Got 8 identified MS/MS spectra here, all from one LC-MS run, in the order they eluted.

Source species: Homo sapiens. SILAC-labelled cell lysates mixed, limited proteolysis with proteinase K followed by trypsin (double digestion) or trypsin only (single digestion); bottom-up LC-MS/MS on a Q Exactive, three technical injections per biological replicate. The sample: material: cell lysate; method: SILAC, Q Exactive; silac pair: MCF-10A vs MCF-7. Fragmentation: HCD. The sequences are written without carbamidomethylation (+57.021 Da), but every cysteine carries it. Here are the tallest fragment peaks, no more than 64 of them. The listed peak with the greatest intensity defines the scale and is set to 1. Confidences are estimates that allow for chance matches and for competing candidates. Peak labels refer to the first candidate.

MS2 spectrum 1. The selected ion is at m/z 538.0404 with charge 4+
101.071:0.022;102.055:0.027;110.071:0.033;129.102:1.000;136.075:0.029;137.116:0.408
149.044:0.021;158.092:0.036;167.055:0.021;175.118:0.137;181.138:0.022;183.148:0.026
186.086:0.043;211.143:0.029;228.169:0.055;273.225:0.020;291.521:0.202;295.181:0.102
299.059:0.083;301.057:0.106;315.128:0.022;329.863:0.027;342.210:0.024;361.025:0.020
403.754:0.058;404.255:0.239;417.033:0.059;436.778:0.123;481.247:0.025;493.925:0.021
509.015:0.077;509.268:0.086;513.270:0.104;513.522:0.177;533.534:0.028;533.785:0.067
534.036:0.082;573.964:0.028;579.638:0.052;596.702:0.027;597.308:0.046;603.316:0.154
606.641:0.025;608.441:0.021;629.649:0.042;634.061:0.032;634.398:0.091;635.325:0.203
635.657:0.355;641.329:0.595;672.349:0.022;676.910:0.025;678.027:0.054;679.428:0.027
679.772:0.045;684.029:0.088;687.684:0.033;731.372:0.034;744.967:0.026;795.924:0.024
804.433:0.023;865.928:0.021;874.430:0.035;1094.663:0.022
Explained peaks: 641.329 -> y15+++ | 291.521 -> y6+++ | 513.522 -> y16++++ M+1 | 603.316 -> y14+++ | 175.118 -> y1 | 436.778 -> y6++ | 513.270 -> y16++++ | 684.029 -> y16+++ | 534.036 -> parent-NH3++++ M+1 | 533.785 -> parent-NH3++++ | 228.169 -> b2 | 579.638 -> y13+++ | 158.092 -> y1-NH3 | 731.372 -> y11-H2O++ | 136.075 -> immonium Y | 211.143 -> b2-NH3 | 533.534 -> parent-H2O++++ | 329.863 -> y7+++ | 102.055 -> immonium E | 481.247 -> y15++++ | 342.210 -> b3 | 795.924 -> y12-NH3++ | 804.433 -> y12++ | 315.128 -> NAE internal | 493.925 -> y11+++
Candidate peptides:
- VKNAEKYAEEDRRKKER - 99%

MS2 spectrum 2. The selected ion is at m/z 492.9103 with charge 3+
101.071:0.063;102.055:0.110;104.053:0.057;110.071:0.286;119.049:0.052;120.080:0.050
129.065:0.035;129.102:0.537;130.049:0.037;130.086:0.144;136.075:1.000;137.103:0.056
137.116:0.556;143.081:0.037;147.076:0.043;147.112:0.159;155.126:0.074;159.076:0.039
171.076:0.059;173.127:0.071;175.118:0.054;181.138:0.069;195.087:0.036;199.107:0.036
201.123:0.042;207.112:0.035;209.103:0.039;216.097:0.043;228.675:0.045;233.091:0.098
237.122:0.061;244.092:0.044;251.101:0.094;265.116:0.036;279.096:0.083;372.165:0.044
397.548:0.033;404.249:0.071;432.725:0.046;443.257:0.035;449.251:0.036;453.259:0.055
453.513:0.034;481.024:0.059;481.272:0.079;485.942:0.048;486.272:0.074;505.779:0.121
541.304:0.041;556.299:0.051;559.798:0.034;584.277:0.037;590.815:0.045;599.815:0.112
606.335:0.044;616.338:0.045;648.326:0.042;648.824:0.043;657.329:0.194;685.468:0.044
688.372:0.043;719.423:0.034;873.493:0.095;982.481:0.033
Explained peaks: 136.075 -> immonium Y | 129.102 -> y1-H2O | 110.071 -> immonium H | 657.329 -> y12++ | 147.112 -> y1 | 130.086 -> y1-NH3 | 505.779 -> y9++ | 599.815 -> y11++ | 873.493 -> y8 | 251.101 -> a2 | 279.096 -> b2 | 173.127 -> TV-CO internal | 404.249 -> y4 | 556.299 -> y10++ | 120.080 -> immonium F | 590.815 -> y11-H2O++ | 648.824 -> y12-NH3++ | 688.372 -> y6 | 201.123 -> TV internal | 648.326 -> y12-H2O++ | 541.304 -> y5 | 159.076 -> GT internal | 195.087 -> HG internal
Candidate peptides:
- YDSTHGKFHGTVK - 99%

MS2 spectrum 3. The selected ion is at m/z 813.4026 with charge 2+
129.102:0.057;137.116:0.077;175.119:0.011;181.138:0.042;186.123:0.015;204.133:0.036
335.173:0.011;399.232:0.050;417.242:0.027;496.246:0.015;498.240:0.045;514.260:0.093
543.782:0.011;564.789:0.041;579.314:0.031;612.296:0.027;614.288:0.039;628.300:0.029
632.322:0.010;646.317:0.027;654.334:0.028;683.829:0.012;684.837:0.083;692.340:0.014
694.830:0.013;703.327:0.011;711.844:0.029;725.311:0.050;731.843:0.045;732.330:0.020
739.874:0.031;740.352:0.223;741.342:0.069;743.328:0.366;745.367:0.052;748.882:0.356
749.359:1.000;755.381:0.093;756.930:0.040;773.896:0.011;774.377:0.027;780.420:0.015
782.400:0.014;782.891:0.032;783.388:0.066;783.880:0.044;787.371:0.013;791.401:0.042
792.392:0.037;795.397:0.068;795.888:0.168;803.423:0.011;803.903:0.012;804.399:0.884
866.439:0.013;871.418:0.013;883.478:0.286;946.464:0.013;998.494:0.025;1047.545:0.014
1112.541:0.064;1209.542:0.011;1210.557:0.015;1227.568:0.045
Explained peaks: 804.399 -> parent-H2O++ | 743.328 -> b6 | 748.882 -> y12++ | 883.478 -> y7 | 740.352 -> b12++ | 514.260 -> b4 | 755.381 -> y6 | 1112.541 -> y9 | 129.102 -> y1-H2O | 725.311 -> b6-H2O | 399.232 -> b3 | 498.240 -> y4 | 1227.568 -> y10 | 731.843 -> b12-NH3++ | 564.789 -> b9++ | 614.288 -> y10++ | 204.133 -> y2 | 739.874 -> y12-H2O++ | 711.844 -> b11++ | 628.300 -> b5 | 654.334 -> y5 | 646.317 -> b10++ | 998.494 -> y8 | 1210.557 -> y10-NH3 | 496.246 -> b4-H2O | 186.123 -> y2-H2O | 692.340 -> y11++ | 866.439 -> y7-NH3 | 871.418 -> b7 | 683.829 -> y11-NH3++ | 335.173 -> y3 | 703.327 -> b11-NH3++
Candidate peptides:
- ELRDNDKTRYMGK - 99%

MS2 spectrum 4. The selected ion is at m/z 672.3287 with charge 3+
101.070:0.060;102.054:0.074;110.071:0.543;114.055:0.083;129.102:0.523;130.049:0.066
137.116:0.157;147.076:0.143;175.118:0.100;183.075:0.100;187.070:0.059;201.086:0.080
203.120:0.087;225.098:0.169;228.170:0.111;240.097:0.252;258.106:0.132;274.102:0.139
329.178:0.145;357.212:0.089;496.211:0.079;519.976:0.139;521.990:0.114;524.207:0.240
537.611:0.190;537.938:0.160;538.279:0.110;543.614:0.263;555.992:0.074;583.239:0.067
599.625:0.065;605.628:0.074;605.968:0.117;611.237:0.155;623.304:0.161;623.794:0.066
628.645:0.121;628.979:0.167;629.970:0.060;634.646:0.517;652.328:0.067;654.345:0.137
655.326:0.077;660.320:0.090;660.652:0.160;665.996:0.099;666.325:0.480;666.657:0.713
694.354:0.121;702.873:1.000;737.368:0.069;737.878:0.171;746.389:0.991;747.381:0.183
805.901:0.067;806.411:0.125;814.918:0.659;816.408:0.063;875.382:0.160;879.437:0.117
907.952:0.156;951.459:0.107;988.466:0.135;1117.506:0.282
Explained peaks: 702.873 -> y14++ | 746.389 -> y15++ | 666.657 -> parent-NH3+++ | 814.918 -> y16++ | 110.071 -> immonium H | 634.646 -> y19+++ | 666.325 -> parent-H2O+++ | 240.097 -> b3-H2O | 524.207 -> b5 | 737.878 -> y15-NH3++ | 225.098 -> HS internal | 907.952 -> y18++ | 611.237 -> b6 | 147.076 -> y1 | 274.102 -> SGE internal | 654.345 -> y13++ | 258.106 -> b3 | 806.411 -> y16-NH3++ | 694.354 -> y14-NH3++ | 879.437 -> y17++ | 951.459 -> y19++ | 183.075 -> b2-H2O | 114.055 -> b1 | 201.086 -> b2 | 496.211 -> a5 | 102.054 -> immonium E | 130.049 -> y1-NH3 | 101.070 -> immonium Q | 187.070 -> GE internal
Candidate peptides:
- [+42.0106]-ASGEHSPGSGAARRPLHSAQ - 90%

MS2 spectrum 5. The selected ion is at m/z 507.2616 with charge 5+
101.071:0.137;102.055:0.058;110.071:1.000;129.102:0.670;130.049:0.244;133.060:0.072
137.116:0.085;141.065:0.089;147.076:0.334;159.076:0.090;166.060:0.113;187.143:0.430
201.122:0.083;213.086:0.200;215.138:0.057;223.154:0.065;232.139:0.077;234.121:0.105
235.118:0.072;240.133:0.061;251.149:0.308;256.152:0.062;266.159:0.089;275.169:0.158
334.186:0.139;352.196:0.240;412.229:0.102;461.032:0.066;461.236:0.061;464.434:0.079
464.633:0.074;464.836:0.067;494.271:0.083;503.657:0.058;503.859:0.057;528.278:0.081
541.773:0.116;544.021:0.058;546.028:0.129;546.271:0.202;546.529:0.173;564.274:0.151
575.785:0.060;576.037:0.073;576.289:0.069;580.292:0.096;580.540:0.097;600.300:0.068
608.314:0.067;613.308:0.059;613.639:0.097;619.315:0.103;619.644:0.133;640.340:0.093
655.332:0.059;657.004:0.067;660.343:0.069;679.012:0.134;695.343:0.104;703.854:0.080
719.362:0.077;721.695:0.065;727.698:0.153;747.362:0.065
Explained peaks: 110.071 -> immonium H | 187.143 -> a2 | 147.076 -> y1 | 251.149 -> LH internal | 130.049 -> y1-NH3 | 352.196 -> b3 | 546.271 -> b5-H2O | 213.086 -> PD internal | 275.169 -> y2 | 727.698 -> y18+++ | 564.274 -> b5 | 334.186 -> b3-H2O | 101.071 -> immonium Q | 619.644 -> y15+++ M+1 | 695.343 -> y17+++ | 619.315 -> y15+++ | 412.229 -> y3 | 640.340 -> y5 | 159.076 -> GT internal | 141.065 -> GT-H2O internal | 266.159 -> HK internal | 494.271 -> y4-NH3 | 528.278 -> y12+++ | 464.434 -> y19^5 | 719.362 -> y11-NH3++ | 464.633 -> y19^5 M+1 | 235.118 -> HP internal | 600.300 -> y14+++ | 464.836 -> y19^5 M+2 | 657.004 -> y16+++ | 223.154 -> LH-CO internal | 256.152 -> y4++ | 503.657 -> parent-H2O^5 | 102.055 -> immonium E | 503.859 -> parent-NH3^5 | 215.138 -> b2
Candidate peptides:
- TLHPDLGTDKDKEQWKEVHKQ - 99%

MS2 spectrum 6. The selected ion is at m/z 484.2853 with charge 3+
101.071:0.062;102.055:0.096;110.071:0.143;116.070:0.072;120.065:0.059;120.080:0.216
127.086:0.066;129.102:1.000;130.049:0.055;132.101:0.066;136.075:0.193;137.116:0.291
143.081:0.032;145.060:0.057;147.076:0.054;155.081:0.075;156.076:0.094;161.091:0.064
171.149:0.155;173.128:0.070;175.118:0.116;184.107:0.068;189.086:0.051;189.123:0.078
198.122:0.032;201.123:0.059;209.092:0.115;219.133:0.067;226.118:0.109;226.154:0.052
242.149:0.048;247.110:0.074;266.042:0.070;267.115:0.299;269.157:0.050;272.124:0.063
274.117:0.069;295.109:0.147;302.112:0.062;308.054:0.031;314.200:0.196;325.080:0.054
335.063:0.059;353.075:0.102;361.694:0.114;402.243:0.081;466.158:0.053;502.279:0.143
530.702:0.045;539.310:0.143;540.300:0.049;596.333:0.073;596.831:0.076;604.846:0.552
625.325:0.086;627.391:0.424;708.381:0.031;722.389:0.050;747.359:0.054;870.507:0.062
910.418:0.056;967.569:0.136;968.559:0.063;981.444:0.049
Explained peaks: 627.391 -> y5 | 314.200 -> y5++ | 539.310 -> y10-H2O++ | 967.569 -> y9 | 175.118 -> y1 | 226.118 -> b2-NH3 | 402.243 -> y3 | 870.507 -> y8 | 101.071 -> immonium Q
Candidate peptides:
- NKLQPGSVPKINR - 90%

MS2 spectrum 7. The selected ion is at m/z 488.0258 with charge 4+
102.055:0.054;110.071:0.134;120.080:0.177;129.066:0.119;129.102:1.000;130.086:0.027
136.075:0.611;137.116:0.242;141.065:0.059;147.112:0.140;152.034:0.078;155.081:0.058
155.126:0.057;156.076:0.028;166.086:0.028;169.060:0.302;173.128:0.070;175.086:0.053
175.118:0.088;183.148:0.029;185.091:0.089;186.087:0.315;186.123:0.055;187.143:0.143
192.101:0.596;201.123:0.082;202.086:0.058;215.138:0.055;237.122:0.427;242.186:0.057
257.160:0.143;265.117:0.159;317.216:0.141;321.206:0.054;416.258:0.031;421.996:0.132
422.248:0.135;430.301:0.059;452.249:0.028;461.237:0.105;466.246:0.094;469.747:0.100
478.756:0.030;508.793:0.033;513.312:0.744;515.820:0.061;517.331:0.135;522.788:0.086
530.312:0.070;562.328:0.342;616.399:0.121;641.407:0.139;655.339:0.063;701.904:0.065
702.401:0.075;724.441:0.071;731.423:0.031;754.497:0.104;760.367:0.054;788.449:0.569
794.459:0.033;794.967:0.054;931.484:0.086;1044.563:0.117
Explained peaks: 513.312 -> y4 | 136.075 -> immonium Y | 237.122 -> a2 | 562.328 -> y14+++ | 265.117 -> b2 | 257.160 -> y4++ | 641.407 -> y5 | 422.248 -> y14++++ M+1 | 421.996 -> y14++++ | 754.497 -> y6 | 175.118 -> y1 | 702.401 -> y11++ M+1 | 701.904 -> y11++ | 655.339 -> PGKKED internal | 515.820 -> y8++ | 321.206 -> y5++ | 102.055 -> immonium E | 794.967 -> y13++ M+1 | 794.459 -> y13++ | 416.258 -> y3
Candidate peptides:
- YTPGKKEDLYLKPIQR - 99%

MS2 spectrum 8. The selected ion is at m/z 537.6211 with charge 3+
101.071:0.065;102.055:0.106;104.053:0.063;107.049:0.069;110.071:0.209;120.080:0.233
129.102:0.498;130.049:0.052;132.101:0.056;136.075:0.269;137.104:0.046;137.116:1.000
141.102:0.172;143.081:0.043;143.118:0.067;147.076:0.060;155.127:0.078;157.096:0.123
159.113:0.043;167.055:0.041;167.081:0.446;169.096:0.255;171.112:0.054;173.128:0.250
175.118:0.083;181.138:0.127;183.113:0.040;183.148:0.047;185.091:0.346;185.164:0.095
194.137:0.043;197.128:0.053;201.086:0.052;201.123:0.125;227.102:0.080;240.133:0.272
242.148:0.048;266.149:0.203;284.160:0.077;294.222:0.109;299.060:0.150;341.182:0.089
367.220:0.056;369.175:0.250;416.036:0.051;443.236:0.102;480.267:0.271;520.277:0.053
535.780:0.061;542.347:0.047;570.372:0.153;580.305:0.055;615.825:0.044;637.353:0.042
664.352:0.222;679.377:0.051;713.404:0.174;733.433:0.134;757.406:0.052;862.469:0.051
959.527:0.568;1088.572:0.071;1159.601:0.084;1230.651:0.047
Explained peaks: 959.527 -> y8 | 167.081 -> b2-H2O | 185.091 -> b2 | 240.133 -> PAA internal | 480.267 -> y8++ | 136.075 -> immonium Y | 369.175 -> PAAE internal | 664.352 -> y12++ | 266.149 -> b3-H2O | 570.372 -> y5 | 733.433 -> y6 | 157.096 -> a2 | 102.055 -> immonium E | 443.236 -> y12+++ | 1159.601 -> y10 | 175.118 -> y1 | 284.160 -> b3 | 1088.572 -> y9 | 535.780 -> y9-H2O++ | 367.220 -> y6++ | 580.305 -> y10++ | 757.406 -> y14++ | 862.469 -> y7 | 1230.651 -> y11 | 615.825 -> y11++
Candidate peptides:
- PSVPAAEPEYPKGIR - 99%